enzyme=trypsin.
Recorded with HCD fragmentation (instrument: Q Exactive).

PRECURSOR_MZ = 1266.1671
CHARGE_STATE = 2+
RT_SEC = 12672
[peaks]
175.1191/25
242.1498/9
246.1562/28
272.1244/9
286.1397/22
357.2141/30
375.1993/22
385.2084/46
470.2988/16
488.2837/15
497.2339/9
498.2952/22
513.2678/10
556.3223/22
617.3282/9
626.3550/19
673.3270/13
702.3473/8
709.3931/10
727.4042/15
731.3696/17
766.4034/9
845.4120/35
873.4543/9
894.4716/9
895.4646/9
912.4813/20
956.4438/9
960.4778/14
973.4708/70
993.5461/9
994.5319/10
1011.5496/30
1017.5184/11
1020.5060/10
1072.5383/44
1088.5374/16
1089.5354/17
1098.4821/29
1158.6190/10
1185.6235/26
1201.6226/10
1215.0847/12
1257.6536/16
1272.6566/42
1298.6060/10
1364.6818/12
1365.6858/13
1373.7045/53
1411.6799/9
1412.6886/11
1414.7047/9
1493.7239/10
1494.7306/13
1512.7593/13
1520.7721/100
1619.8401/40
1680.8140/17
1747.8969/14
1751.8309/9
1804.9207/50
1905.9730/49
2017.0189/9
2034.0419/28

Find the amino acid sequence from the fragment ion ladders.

With a charge of 2+, the precursor at m/z 1266.1671 amounts to 2530.320 Da as a neutral molecule.

We read the y series from the C-terminus, starting from water plus a proton (19.018):
y1 175.1191: +156.1013 = R
y2 246.1562: +71.0371 = A
y3 375.1993: +129.0431 = E
y4 488.2837: +113.0844 = L/I
y5 617.3282: +129.0445 = E
y6 731.3696: +114.0414 = N
y7 845.4120: +114.0424 = N
y8 973.4708: +128.0588 = Q
y9 1072.5383: +99.0675 = V
y10 1185.6235: +113.0852 = L/I
y11 1272.6566: +87.0331 = S
y12 1373.7045: +101.0479 = T
y13 1520.7721: +147.0676 = F
y14 1619.8401: +99.0680 = V
y15 1747.8969: +128.0568 = Q
y16 1804.9207: +57.0238 = G
y17 1905.9730: +101.0523 = T
y18 2034.0419: +128.0689 = Q
Delta mass, final y ion to intact peptide (MH+): 497.29 = a gap of unknown composition

Reading from the N-terminal end, the b series starts at a proton (1.007):
b? 286.1397: +285.1324 = a gap that may be E + R, or V + W (this step gives no order)
b? 385.2084: +99.0687 = V
b? 498.2952: +113.0868 = L/I
b? 626.3550: +128.0598 = Q
b? 727.4042: +101.0492 = T
b? 912.4813: +185.0771 = a gap that may be A + N, or G + Q (this step gives no order)
b? 1011.5496: +99.0683 = V
b? 1158.6190: +147.0694 = F

These singly charged ions give only part of the sequence: [285.1324 Da]VLQTGQVFTSLVQNNELEAR. L is written for L/I.

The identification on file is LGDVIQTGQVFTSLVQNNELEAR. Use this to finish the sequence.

Gap 285.1324 -> LGD (285.132)
Calculated mass 2530.303 Da; observed 2530.320 Da.

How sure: very strong
Interpreted peaks: 175.1191 -> y1; 242.1498 -> internal IQ; 246.1562 -> y2; 272.1244 -> internal GDV; 286.1397 -> b3; 357.2141 -> a4; 375.1993 -> y3; 385.2084 -> b4; 470.2988 -> a5; 488.2837 -> y4; 498.2952 -> b5; 617.3282 -> y5; 626.3550 -> b6; 709.3931 -> b7-H2O; 727.4042 -> b7; 731.3696 -> y6; 766.4034 -> b8-H2O; 845.4120 -> y7; 894.4716 -> b9-H2O; 912.4813 -> b9; 956.4438 -> y8-NH3; 973.4708 -> y8; 993.5461 -> b10-H2O; 1011.5496 -> b10; 1017.5184 -> y18(2+); 1072.5383 -> y9; 1158.6190 -> b11; 1185.6235 -> y10; 1257.6536 -> p-NH3(2+); 1272.6566 -> y11; 1373.7045 -> y12; 1520.7721 -> y13; 1619.8401 -> y14; 1747.8969 -> y15; 1804.9207 -> y16; 1905.9730 -> y17; 2017.0189 -> y18-NH3; 2034.0419 -> y18